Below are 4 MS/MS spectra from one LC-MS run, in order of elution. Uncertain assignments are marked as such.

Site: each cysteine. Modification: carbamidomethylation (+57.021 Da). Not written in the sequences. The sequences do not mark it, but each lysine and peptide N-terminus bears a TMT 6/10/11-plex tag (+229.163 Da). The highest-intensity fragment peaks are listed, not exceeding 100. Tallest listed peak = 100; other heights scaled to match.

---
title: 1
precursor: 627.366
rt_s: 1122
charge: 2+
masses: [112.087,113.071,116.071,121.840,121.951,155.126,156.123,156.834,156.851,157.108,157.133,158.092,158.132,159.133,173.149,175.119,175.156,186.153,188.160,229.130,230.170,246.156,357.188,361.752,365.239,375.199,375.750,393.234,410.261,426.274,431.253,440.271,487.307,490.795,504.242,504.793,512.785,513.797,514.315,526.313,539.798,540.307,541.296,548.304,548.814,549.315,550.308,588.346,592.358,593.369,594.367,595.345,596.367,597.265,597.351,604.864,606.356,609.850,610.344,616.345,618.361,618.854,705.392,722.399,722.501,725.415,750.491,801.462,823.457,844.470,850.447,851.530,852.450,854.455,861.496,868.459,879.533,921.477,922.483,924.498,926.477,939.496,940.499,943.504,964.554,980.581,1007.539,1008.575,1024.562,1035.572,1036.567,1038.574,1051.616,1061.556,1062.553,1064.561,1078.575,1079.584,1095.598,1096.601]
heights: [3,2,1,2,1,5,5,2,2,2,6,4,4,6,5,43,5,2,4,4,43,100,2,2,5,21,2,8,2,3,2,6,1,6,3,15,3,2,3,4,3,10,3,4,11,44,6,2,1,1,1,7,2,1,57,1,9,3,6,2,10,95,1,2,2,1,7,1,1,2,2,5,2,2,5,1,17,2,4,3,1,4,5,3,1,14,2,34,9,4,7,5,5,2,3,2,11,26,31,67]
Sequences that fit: unidentified

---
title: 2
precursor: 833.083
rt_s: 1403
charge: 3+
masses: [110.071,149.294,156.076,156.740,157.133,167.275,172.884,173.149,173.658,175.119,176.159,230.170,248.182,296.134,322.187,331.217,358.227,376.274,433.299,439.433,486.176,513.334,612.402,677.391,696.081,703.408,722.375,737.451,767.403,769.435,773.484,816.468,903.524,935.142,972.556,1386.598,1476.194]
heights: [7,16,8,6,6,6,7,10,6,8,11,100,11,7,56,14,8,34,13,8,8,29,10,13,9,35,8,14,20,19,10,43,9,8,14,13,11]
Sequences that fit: unidentified

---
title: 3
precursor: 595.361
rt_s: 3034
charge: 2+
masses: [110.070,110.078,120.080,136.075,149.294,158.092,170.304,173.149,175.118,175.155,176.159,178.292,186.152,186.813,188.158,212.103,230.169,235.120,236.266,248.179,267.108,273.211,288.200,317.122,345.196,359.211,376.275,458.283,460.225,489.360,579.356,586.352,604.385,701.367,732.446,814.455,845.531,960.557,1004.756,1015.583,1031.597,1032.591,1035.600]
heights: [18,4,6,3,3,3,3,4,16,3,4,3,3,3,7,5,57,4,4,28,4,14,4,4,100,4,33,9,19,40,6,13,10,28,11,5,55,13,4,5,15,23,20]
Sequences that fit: no peptide assigned

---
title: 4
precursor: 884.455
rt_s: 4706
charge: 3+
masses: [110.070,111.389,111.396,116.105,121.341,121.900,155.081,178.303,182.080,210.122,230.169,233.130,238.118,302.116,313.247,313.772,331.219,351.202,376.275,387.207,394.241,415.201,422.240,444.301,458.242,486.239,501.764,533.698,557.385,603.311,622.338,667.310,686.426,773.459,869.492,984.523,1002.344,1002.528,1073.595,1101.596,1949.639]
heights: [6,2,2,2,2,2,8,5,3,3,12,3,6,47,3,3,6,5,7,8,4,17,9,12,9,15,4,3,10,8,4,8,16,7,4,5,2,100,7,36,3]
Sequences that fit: unknown

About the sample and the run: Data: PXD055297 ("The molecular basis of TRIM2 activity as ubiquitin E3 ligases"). Organisms in this study: Homo sapiens and Mus musculus. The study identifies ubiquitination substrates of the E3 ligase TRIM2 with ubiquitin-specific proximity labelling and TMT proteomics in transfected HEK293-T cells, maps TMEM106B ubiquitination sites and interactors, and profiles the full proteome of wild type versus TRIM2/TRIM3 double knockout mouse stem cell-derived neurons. The sample: method: TMT isobaric labelling, high pH reversed-phase fractionation, nanoLC-MS/MS DDA; fraction: fraction 10. The proteins had been digested by trypsin. The experiment used HCD for fragmentation.